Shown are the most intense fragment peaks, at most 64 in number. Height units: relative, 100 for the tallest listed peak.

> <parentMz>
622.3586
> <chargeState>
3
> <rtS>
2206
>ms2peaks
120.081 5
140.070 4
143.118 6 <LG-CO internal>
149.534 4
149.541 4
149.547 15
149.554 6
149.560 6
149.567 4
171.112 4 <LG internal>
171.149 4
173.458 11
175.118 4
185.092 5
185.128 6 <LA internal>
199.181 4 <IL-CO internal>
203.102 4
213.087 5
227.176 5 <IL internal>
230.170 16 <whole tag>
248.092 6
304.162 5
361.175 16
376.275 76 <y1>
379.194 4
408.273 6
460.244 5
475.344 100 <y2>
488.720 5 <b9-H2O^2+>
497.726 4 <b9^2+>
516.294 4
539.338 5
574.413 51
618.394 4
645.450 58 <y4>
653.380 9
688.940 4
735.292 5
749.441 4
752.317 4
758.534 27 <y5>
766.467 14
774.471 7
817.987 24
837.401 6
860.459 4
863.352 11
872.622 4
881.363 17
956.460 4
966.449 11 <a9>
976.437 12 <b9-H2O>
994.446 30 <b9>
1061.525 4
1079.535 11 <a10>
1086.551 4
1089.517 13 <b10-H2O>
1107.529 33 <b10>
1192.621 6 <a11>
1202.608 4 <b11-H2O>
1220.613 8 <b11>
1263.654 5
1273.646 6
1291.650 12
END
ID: [+42.0106]-GDILAHESELLGLVK[+229.1629] (0.90)
Mods: acetylation on the N-terminus and a TMT 6/10/11-plex tag on K15
Bonds covered: 5 of 14
Protein match: LisH domain-containing protein ARMC9 (ARMC9, Q7Z3E5)
Residues: 2-16
Neutral mass: 1864.054 Da

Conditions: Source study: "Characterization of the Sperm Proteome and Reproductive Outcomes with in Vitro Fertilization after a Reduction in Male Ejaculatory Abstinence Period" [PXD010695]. In terms of species, the sample is from Homo sapiens. Conditions of this sample: material: sperm from semen; clinical group: normal. Proteins were subjected to digestion with trypsin. Instrument = Orbitrap Fusion; fragmentation = HCD.